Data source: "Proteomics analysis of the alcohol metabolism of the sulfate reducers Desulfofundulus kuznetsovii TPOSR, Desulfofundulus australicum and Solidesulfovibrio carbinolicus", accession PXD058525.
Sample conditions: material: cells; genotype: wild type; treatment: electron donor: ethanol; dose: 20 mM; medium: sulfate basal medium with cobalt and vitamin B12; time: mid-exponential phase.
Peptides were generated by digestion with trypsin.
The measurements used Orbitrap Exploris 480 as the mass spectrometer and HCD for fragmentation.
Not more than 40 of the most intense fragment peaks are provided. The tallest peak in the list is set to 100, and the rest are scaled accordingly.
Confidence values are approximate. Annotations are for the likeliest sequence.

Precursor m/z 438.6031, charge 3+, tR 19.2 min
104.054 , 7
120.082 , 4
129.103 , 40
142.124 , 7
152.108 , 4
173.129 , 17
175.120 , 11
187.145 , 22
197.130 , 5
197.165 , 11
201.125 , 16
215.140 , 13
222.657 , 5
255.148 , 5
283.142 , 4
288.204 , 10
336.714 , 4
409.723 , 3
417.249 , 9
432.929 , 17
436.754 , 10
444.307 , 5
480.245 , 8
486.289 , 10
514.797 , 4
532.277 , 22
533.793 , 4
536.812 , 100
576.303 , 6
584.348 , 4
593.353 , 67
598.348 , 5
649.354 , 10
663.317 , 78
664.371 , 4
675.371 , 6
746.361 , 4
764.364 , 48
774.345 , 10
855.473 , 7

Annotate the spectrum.
175.120 = y1, 288.204 = y2, 444.307 = y3, 222.657 = y3++, 336.714 = y5++, 436.754 = y7++, 486.289 = y8++, 536.812 = y9++, 593.353 = y10++, 855.473 = y7-NH3, 584.348 = y10-H2O++, 432.929 = p-NH3+++, 173.129 = int(TV-CO), 201.125 = int(TV)

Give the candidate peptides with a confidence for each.
KITVAELDRIR 99%
Probable co-eluting peptide: LTMDEIR (2+), giving 215.140 = b2, 417.249 = y3, 532.277 = y4, 663.317 = y5, 764.364 = y6